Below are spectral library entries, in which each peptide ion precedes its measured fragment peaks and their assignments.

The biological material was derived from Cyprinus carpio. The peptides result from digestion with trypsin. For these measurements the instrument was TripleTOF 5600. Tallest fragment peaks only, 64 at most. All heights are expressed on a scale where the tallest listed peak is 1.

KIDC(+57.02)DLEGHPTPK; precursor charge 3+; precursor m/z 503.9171
102.0583[0.192]
110.0735[0.392] immonium H
129.1030[0.784] y1-H2O
147.1091[0.115]
150.0641[0.115]
167.0916[0.154] internal-GH-CO
195.0896[0.223] internal-GH
197.1623[0.154]
226.1551[0.115] y2-H2O
244.1652[0.694] y2
276.0666[0.208] internal-DC(+57.02)
300.0788[0.261]
355.1981[0.156]
357.2050[0.185]
391.1000[0.371]
398.2401[0.185]
424.2570[0.677] y4-H2O
442.2605[0.571] y4
498.2389[0.256] p-NH3+++
520.7537[0.302]
534.7471[0.192] b9++
562.3030[0.146] y5-NH3
579.3339[0.146] y5
615.2706[0.187]
618.3372[0.154] y6-H2O
624.7867[0.331] b11-H2O++
632.2658[1.000] b5
634.7877[0.223] y11++
636.3464[0.433] y6
648.8345[0.115]
690.2271[0.115]
691.3361[0.192] y12++
691.8517[0.108]
712.2609[0.115]
728.3198[0.185] b6-NH3
745.3431[0.219] b6
765.3790[0.725] y7
802.4500[0.077]
827.3097[0.415]
837.3506[0.077]
860.4496[0.069] y8-H2O
874.3895[0.223] b7
889.4855[0.077]
895.3582[0.069]
903.4175[0.077]
931.4402[0.377]
940.3699[0.077]
993.4772[0.185]
1040.4811[0.138] a9
1068.4845[0.115] b9
1106.5374[0.077]
1135.5261[0.077] y10-H2O
1140.4254[0.038]
1140.4778[0.038]
1250.5433[0.038] y11-H2O
1250.6082[0.038]
1268.5999[0.077]
1294.6292[0.041]
Posterior probability: 99%

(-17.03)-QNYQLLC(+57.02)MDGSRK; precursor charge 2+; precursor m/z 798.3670
120.0775[0.083]
129.1026[0.142] y1-H2O
136.0733[0.144] immonium Y
147.1088[0.056]
229.1184[0.056]
242.1546[0.056]
248.1081[0.056]
277.1156[0.056]
292.1287[0.139] internal-YQ
293.1938[0.059]
319.1729[0.083]
361.1563[0.257]
389.1440[0.405] b3
406.1673[0.170] internal-NYQ
430.2465[0.083]
447.2702[0.311] y4
465.1982[0.083]
500.1661[0.195]
517.2024[0.516] b4
550.2780[0.083]
553.2381[0.083]
562.2883[0.111] y5
630.2873[0.173] b5
633.3690[0.083]
671.3181[0.097]
693.3318[0.114] y6
704.3177[0.083]
725.2653[0.201]
729.4476[0.083]
789.3760[0.088]
789.8511[0.083] p-NH3++
800.3870[0.083]
851.4121[0.111]
853.3618[1.000] y7
948.4429[0.111] y8-H2O
951.4274[0.087]
951.4877[0.083]
966.4557[0.748] y8
1019.4858[0.056]
1065.5812[0.056]
1079.5013[0.317]
1079.5747[0.317]
1094.5864[0.083]
1095.6190[0.056]
1096.4963[0.056]
1165.6389[0.059]
1210.5964[0.056]
1267.6407[0.084]
1267.7327[0.057]
1272.6128[0.056]
1366.6610[0.028]
1366.7238[0.028]
1366.7811[0.028]
1466.7889[0.028]
1466.8593[0.028]
1467.7634[0.111]
1467.8599[0.083]
1523.8251[0.056]
1721.7098[0.030]
Posterior probability: 99%

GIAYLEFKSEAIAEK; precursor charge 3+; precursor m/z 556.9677
120.0801[0.116] immonium F
129.1004[0.189]
130.0833[0.117]
136.0771[0.176] immonium Y
143.1175[1.000] a2
147.1114[0.103] y1
171.1133[0.295] b2
175.1183[0.071]
207.1114[0.312] internal-AY-CO
235.1060[0.358] internal-AY
240.1301[0.087]
242.1496[0.117] b3
243.1331[0.116] internal-LE
249.1244[0.071]
249.1594[0.177] internal-YL-CO
258.1457[0.119] y2-H2O
276.1607[0.174] y2
277.1550[0.117] internal-YL
288.1203[0.156] internal-SEA
347.1918[0.280] y3
348.1892[0.233] internal-IAY
364.1930[0.071]
365.2039[0.060]
390.1920[0.070]
406.2042[0.089]
416.2063[0.081]
426.1926[0.059]
460.2724[0.059] y4
472.2329[0.059]
477.2397[0.101]
529.2999[0.087]
531.3066[0.146] y5
533.2869[0.073]
567.3015[0.158] y10-H2O++
576.2908[0.086] y10++
616.3063[0.071]
632.8430[0.366] y11++
633.3535[0.146]
660.3616[0.204] y6
670.3565[0.073]
676.3635[0.102]
704.3461[0.059]
714.3693[0.313] y12++
725.8499[0.071]
729.3763[0.101] y7-H2O
747.3882[0.530] y7
749.8926[0.854] y13++
805.3984[0.079]
839.4102[0.059]
847.4579[0.046]
858.4318[0.044]
875.4852[0.426] y8
876.4368[0.102]
900.4753[0.057]
918.4733[0.043]
968.4691[0.121]
1022.5528[0.440] y9
1023.5230[0.057]
1039.4960[0.117]
1081.5854[0.043]
1151.6079[0.430] y10
1152.5857[0.146]
1223.6505[0.059]
1264.7070[0.071]
Posterior probability: 99%

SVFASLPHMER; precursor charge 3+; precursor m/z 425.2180
110.0760[0.024]
114.0900[0.030]
120.0807[0.163] immonium F
129.1011[0.048]
159.1117[0.273] a2
173.1268[0.043]
175.1210[0.042] y1
187.1090[0.079] b2
191.1196[0.091]
219.1142[0.077] internal-FA
235.1193[0.079] internal-PH
254.1531[0.025]
261.1153[0.024]
288.1360[0.105] internal-FAS-H2O
306.1462[0.115] internal-FAS
335.1613[0.147] y5++
373.2266[0.028]
401.2200[0.041]
405.2298[0.024]
435.2132[0.113] y7++
470.7353[0.054] y8++
506.3170[0.073]
507.2969[0.030]
512.2347[0.024]
524.3392[0.024]
544.2769[0.073] y9++
562.2739[0.024]
572.2593[0.097] y4
572.2676[0.051]
573.3489[0.036]
588.3542[0.025]
590.3212[0.018]
609.2802[0.018]
634.3804[0.021]
635.3283[0.018]
652.2868[0.055] y5-NH3
669.3120[1.000] y5
670.3240[0.030]
671.4084[0.035]
782.4006[0.041] y6
822.4085[0.019]
842.3990[0.012]
843.4311[0.012]
851.4095[0.018] y7-H2O
869.4244[0.279] y7
922.4581[0.018] y8-H2O
940.4637[0.049] y8
950.4255[0.012]
1149.7107[0.018]
Posterior probability: 99%